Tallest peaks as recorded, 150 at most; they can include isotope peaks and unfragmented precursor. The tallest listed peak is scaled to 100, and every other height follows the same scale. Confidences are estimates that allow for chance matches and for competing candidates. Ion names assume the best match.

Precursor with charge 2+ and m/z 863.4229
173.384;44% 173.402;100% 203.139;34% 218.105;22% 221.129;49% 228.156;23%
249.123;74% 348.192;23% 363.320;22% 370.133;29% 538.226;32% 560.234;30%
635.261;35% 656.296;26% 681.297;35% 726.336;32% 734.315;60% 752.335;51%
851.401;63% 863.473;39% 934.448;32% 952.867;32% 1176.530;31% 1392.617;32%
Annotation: 203.14 (y2 +AL), 249.12 (b2 +TF), 348.19 (b3 +V), 681.30 (b6 +DSM), 752.34 (b7 +A), 851.40 (b8 +V), 734.32 (b7-H2O), 934.45 (b9-H2O), 1176.53 (b12-H2O), 1392.62 (b14-H2O), 221.13 (a2)
Putative peptide: TFVDSMAVTANGSELAL
ID confidence: 0.90
Other candidates: n/a
Formula: C74H120N18O27S; Theoretical neutral mass: 1724.8291 Da; Error: +1.2 ppm; Intensity explained: 51%; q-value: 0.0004; From protein: WD40-like Beta Propeller Repeat protein (FEAC_03170, A0A0D8FXK3); Protein's organism: Ferrimicrobium acidiphilum; Neutral mass: 1724.831 Da; Residues whose order the peaks leave open: T1-F2, D4-M6, T9-L15, A16-L17

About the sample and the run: Organism: Ferrimicrobium acidiphilum DSM 19497. Recorded for this sample: run type: fraction series; strain: DSM 19497; material: cells; fraction: basic reverse phase fraction 09. The protease used was trypsin. Which instrument and fragmentation? Orbitrap Fusion and HCD.